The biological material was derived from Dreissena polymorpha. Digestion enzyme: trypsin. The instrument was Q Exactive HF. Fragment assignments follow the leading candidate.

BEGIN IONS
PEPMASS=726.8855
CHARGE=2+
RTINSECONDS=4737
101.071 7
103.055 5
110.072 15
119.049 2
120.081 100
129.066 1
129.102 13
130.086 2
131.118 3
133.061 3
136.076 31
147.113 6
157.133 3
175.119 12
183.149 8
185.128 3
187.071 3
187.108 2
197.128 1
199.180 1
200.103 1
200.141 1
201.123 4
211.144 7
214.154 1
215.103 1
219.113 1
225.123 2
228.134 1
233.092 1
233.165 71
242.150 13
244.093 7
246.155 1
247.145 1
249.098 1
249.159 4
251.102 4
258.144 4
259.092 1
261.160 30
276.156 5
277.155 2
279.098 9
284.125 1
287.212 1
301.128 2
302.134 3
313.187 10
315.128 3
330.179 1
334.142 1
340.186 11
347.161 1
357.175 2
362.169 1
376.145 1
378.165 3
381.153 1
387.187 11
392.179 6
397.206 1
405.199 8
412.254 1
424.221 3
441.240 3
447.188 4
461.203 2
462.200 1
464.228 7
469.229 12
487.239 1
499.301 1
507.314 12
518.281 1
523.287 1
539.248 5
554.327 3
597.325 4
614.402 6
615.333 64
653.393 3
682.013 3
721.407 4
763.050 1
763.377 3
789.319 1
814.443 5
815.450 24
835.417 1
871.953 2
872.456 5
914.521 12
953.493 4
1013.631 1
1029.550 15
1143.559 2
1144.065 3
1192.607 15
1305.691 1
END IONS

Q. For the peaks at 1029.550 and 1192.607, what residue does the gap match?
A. The gap amounts to 163.057; the matching residue is tyrosine (Y) at residue mass 163.063.

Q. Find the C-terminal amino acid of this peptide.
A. Lysine, symbol K.

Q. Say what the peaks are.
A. y1 +K = 147.113, y2 +E = 276.156, y3 +E = 405.199, y4 +I = 518.281, y5 +P = 615.333, y7 +SL = 815.450, y8 +V = 914.521, y9 +D = 1029.550, y10 +Y = 1192.607, y11 +L = 1305.691, b2 +FL = 261.160, b3 +Y = 424.221, b4 +D = 539.248, y1-18 = 129.102, y1-17 = 130.086, y2-18 = 258.144, y3-18 = 387.187, y5-18 = 597.325, a2 = 233.165, internal LP-28 = 183.149, internal VS = 187.108, internal SL = 201.123, internal LP = 211.144, internal DV = 215.103, internal LY-28 = 249.159, internal YD-28 = 251.102, internal EE = 259.092, internal LY = 277.155, internal YD = 279.098, internal DVS-18 = 284.125, internal DVS = 302.134, internal PIE = 340.186, internal YDV = 378.165, internal LYD = 392.179, internal PIEE = 469.229, immonium F = 120.081, immonium Y = 136.076

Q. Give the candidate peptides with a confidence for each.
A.
1. FLYDVSLPIEEK 99%

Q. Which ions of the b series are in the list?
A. b2, b3 and b4.

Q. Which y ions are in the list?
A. y1, y2, y3, y4, y5, y7, y8, y9, y10 and y11.

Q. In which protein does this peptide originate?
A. C-1-tetrahydrofolate synthase, cytoplasmic (DPMN_089028, A0A9D4KVM2), residues 735 to 746.